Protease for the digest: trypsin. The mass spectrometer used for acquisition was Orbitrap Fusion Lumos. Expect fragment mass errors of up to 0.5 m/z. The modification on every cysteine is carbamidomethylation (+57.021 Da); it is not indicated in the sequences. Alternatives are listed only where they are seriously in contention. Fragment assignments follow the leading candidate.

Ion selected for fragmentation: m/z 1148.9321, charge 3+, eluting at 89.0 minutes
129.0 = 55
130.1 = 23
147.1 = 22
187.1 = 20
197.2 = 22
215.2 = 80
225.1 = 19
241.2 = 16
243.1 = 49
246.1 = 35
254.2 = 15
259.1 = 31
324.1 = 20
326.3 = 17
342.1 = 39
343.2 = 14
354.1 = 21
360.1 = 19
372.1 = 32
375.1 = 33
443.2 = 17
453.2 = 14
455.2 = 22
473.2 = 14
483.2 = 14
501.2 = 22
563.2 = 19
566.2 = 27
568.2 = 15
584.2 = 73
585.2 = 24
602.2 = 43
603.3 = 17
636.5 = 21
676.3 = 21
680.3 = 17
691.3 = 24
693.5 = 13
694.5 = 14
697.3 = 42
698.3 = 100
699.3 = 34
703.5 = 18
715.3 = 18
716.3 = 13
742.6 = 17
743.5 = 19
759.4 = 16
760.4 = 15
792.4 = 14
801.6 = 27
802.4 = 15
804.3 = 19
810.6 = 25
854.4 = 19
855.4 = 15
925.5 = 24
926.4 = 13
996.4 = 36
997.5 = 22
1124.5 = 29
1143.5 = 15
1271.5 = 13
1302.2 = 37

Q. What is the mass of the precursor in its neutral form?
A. Neutral mass: 3443.774 Da; formula: (m/z − 1.00728) × 3.

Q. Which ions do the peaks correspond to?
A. 129.0 = y1-H2O, 147.1 = y1, 215.2 = a2, 225.1 = b2-H2O, 243.1 = b2, 246.1 = y2, 354.1 = b3-H2O, 372.1 = b3, 375.1 = y3, 473.2 = a4, 483.2 = b4-H2O, 501.2 = b4, 584.2 = b5-H2O or y5-NH3, 602.2 = b5, 603.3 = b5 isotope, 636.5 = y11 2+, 680.3 = y6-H2O, 693.5 = y12 2+, 697.3 = b6-H2O, 698.3 = y6, 699.3 = y6 isotope, 703.5 = b12 2+, 715.3 = b6, 810.6 = b14 2+, 854.4 = y7, 925.5 = y8, 926.4 = y8 isotope, 996.4 = y9, 997.5 = y9 isotope, 1124.5 = y10, 1271.5 = y11, 1302.2 = y23 2+

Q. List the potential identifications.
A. ELEETIKPYNMGITLLDVNFQAARPPEEVK (0.99)

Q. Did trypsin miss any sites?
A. Zero missed sites.

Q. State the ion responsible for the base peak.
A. m/z 698.3 is identified as y6, representing the last 6 residues (PPEEVK), charge 1+.